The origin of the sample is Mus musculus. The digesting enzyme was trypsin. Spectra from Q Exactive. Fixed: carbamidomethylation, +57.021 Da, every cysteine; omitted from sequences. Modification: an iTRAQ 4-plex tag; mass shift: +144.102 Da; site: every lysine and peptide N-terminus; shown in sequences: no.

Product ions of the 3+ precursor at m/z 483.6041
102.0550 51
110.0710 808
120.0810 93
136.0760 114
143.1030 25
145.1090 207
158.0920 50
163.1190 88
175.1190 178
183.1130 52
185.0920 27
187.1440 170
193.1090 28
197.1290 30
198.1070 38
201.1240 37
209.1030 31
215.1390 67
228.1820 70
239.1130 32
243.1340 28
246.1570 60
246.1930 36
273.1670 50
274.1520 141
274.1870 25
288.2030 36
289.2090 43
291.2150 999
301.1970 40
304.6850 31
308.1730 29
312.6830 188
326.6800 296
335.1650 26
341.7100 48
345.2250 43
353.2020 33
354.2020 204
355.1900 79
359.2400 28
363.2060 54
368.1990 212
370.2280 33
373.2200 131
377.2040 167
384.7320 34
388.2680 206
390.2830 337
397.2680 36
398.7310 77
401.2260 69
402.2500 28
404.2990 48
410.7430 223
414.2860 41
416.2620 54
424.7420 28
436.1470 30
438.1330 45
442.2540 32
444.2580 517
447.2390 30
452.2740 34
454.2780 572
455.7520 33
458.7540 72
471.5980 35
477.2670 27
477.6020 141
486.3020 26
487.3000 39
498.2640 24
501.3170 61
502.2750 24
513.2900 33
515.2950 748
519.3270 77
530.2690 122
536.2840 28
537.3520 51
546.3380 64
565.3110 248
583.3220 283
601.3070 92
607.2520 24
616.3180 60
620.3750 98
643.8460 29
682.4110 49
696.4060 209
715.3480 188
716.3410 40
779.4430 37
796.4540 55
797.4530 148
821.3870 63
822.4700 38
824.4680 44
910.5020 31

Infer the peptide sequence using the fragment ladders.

Neutral mass 1447.790 Da (precursor m/z 483.6041, 3+).

y ladder, read from the C-terminal end, beginning with water plus a proton (19.018):
y1 291.2150: +272.1972 = K(+144.10)
y2 454.2780: +163.0630 = Y
y3 583.3220: +129.0440 = E
y4 696.4060: +113.0840 = L/I
y5 797.4530: +101.0470 = T
Intact peptide (MH+) less the final y ion: 651.34 = a gap (residues unknown)

b ladder, read from the N-terminal end, beginning with a proton (1.007):
b1 274.1520: +273.1447 = E with the terminal +144.10
b2 373.2200: +99.0680 = V
b3 444.2580: +71.0380 = A
b4 515.2950: +71.0370 = A

Between the cleavages of b 515.2950 and y 797.4530, by the precursor mass: 137.06 = H

The matched peptide is EVAAHTLEYK, calculated mass 1447.791 Da. These steps cannot tell L from I.

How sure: 99%
Fragment matches: 102.0550 imm. E, 110.0710 imm. H, 136.0760 imm. Y, 145.1090 whole tag, 187.1440 TL-CO internal, 197.1290 TL-H2O internal, 209.1030 AH internal, 215.1390 TL internal, 239.1130 HT internal, 243.1340 LE internal, 246.1570 a(1), 274.1520 b(1), 274.1870 y(1)-NH3, 291.2150 y(1), 326.6800 b(5)(2+), 345.2250 a(2), 368.1990 b(6)-H2O(2+), 373.2200 b(2), 377.2040 b(6)(2+), 416.2620 a(3), 424.7420 b(7)-H2O(2+), 444.2580 b(3), 454.2780 y(2), 458.7540 y(6)-H2O(2+), 477.6020 prec-H2O(3+), 487.3000 a(4), 498.2640 b(8)(2+), 515.2950 b(4), 565.3110 y(3)-H2O, 583.3220 y(3), 696.4060 y(4), 779.4430 y(5)-H2O, 797.4530 y(5)